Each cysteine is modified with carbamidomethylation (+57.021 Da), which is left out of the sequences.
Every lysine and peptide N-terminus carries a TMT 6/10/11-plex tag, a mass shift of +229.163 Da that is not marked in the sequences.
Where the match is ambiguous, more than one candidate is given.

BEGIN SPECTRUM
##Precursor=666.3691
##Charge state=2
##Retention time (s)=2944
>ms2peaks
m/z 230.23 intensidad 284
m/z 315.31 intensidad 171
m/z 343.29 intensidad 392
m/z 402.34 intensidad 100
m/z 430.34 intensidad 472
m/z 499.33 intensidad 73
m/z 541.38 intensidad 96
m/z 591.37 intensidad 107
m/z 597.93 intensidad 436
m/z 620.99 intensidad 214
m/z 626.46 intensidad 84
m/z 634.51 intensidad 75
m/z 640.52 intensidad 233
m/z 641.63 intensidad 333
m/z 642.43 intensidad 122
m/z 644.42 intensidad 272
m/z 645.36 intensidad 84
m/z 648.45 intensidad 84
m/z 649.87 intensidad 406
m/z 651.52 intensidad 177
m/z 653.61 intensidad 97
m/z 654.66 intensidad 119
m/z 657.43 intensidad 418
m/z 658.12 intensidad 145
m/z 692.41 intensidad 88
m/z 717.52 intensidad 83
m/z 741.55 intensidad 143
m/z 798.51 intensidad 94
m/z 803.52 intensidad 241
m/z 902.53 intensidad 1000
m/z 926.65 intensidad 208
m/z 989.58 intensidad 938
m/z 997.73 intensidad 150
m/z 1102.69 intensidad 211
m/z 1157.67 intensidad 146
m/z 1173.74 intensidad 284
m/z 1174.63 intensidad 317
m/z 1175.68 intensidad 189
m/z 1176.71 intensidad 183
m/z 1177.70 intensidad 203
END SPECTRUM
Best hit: LSPLTGQACR
Match probability: 0.99
Monoisotopic mass: 1330.7230 Da | Precursor mass error: +0.5 ppm | Explained intensity: 50% | Source protein: A-kinase anchor protein 11 (AKAP11, Q9UKA4) | Taxon: Homo sapiens | Neutral mass: 1330.724 Da
Annotation: a(1) = 315.31 | b(1) = 343.29 | a(2) = 402.34 | b(2) = 430.34 | a(3) = 499.33 | y(5) = 591.37 | b(4) = 640.52 | p-H2O++ = 657.43 | y(6) = 692.41 | b(5) = 741.55 | b(6) = 798.51 | y(8) = 902.53 | b(7) = 926.65 | y(9) = 989.58 | b(8) = 997.73 | b(9) = 1157.67

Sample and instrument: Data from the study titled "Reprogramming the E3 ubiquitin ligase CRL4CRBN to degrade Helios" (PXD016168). The analysed material came from Homo sapiens. Sample details: run type: fraction series; strain: Jurkat; material: cells; health: T-cell acute lymphoblastic leukemia cell line; time: 4 hours; tmt channels: vehicle (DMSO) x3, ALV1 1 µM, ALV2 1 µM; fraction: 12. Peptides were generated by digestion with trypsin. These are CID spectra acquired on Orbitrap Fusion Lumos. Low-resolution MS/MS; allow 0.5 m/z on fragment masses.